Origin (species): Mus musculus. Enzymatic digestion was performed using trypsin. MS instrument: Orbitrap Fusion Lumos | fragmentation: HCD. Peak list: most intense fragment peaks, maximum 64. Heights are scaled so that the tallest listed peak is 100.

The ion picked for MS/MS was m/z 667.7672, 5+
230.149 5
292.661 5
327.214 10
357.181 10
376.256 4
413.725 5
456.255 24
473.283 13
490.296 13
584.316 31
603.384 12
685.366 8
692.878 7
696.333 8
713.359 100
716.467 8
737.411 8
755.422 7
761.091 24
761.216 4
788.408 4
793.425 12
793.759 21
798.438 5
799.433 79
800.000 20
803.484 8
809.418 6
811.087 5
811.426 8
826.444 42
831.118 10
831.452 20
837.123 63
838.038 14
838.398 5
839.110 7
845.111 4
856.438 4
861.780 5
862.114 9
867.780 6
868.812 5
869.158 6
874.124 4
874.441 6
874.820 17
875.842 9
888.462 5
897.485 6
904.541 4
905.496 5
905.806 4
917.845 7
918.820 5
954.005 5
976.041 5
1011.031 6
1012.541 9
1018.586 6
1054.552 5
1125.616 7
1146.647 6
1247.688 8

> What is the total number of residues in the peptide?
29 residues.

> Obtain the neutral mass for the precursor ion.
It is 3333.800 Da, since (m/z − 1.00728) × 5 gives that value.

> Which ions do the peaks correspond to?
[(230.149, "TK internal"), (292.661, "b5++"), (327.214, "b3+"), (357.181, "b6++"), (376.256, "y3+"), (413.725, "b7++"), (456.255, "b4+"), (490.296, "y4+"), (584.316, "b5+"), (603.384, "y5+"), (685.366, "a6+"), (692.878, "y12++"), (696.333, "b6-NH3+"), (713.359, "b6+"), (716.467, "y6+"), (737.411, "y19+++"), (761.091, "y20+++"), (799.433, "y21+++"), (803.484, "y7+"), (809.418, "b7-NH3+"), (811.087, "b21+++"), (811.426, "b21+++ isotope"), (826.444, "b7+"), (837.123, "y22+++"), (874.820, "y23+++"), (904.541, "y8+"), (917.845, "y24+++"), (976.041, "b17++"), (1018.586, "y9+"), (1054.552, "b9+"), (1146.647, "y10+"), (1247.688, "y11+")]

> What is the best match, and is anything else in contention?
RVAEQELLDASERVQLLHTQNTSLINTKK
Probability: 99%